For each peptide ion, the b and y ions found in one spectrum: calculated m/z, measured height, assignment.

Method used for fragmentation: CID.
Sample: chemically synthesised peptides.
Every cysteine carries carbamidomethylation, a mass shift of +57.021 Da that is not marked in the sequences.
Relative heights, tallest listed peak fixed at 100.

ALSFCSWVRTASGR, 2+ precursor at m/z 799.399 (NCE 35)
(232.140 | 3) "y2"; (272.160 | 16) "b3"; (319.172 | 21) "y3"
(373.717 | 26) "y7(2+)"; (390.210 | 28) "y4"; (419.229 | 7) "b4"
(466.757 | 15) "y8(2+)"; (491.257 | 100) "y5"; (510.273 | 30) "y9(2+)"
(554.274 | 5) "b9(2+)"; (579.260 | 7) "b5"; (590.288 | 31) "y10(2+)"
(604.798 | 7) "b10(2+)"; (640.316 | 8) "b11(2+)"; (647.358 | 16) "y6"
(663.822 | 54) "y11(2+)"; (666.292 | 8) "b6"; (683.832 | 7) "b12(2+)"
(707.338 | 71) "y12(2+)"; (712.343 | 11) "b13(2+)"; (746.427 | 26) "y7"
(763.880 | 21) "y13(2+)"; (852.371 | 7) "b7"; (932.506 | 10) "y8"
(951.439 | 8) "b8"; (1019.538 | 13) "y9"; (1107.540 | 54) "b9"
(1179.569 | 8) "y10"; (1208.588 | 18) "b10"; (1279.625 | 38) "b11"
(1366.657 | 16) "b12"; (1413.669 | 3) "y12"; (1423.679 | 61) "b13"

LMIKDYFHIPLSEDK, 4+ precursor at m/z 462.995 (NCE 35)
(147.113 | 1) "y1"; (239.611 | 2) "y4(2+)"; (245.132 | 10) "b2"
(262.140 | 9) "y2"; (344.679 | 41) "y6(2+)"; (350.181 | 2) "b8(3+)"
(358.216 | 2) "b3"; (382.704 | 1) "b6(2+)"; (387.876 | 9) "b9(3+)"
(391.182 | 4) "y3"; (401.221 | 4) "y7(2+)"; (416.880 | 2) "y10(3+)"
(420.227 | 7) "b10(3+)"; (455.222 | 4) "y11(3+)"; (478.214 | 28) "y4"
(486.932 | 1) "b12(3+)"; (497.921 | 2) "y12(3+)"; (524.768 | 41) "b8(2+)"
(529.946 | 14) "b13(3+)"; (535.615 | 100) "y13(3+)"; (543.285 | 2) "y9(2+)"
(568.289 | 3) "b14(3+)"; (579.296 | 37) "y14(3+)"; (581.310 | 30) "b9(2+)"
(591.298 | 3) "y5"; (601.338 | 3) "b5"; (624.817 | 2) "y10(2+)"
(629.836 | 30) "b10(2+)"; (682.330 | 4) "y11(2+)"; (686.378 | 13) "b11(2+)"
(688.351 | 18) "y6"; (729.894 | 2) "b12(2+)"; (746.378 | 1) "y12(2+)"
(911.470 | 1) "b7"

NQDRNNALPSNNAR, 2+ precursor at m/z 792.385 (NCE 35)
(474.242 | 1) "y4"; (514.237 | 4) "b4"; (561.274 | 3) "y5"
(613.821 | 100) "y11(2+)"; (628.280 | 3) "b5"; (658.327 | 45) "y6"
(671.335 | 7) "y12(2+)"; (735.364 | 4) "y13(2+)"; (742.323 | 4) "b6"
(771.411 | 12) "y7"; (813.360 | 4) "b7"; (842.448 | 8) "y8"
(926.444 | 41) "b8"; (956.491 | 5) "y9"; (1070.534 | 9) "y10"
(1110.529 | 1) "b10"; (1224.572 | 4) "b11"; (1409.652 | 7) "b13"

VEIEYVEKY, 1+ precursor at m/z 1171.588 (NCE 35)
(342.202 | 6) "b3"; (439.219 | 16) "y3"; (471.245 | 29) "b4"
(538.287 | 30) "y4"; (634.308 | 98) "b5"; (701.350 | 60) "y5"
(733.377 | 100) "b6"; (830.393 | 25) "y6"; (862.419 | 77) "b7"
(943.477 | 67) "y7"; (990.514 | 20) "b8"; (1072.520 | 4) "y8"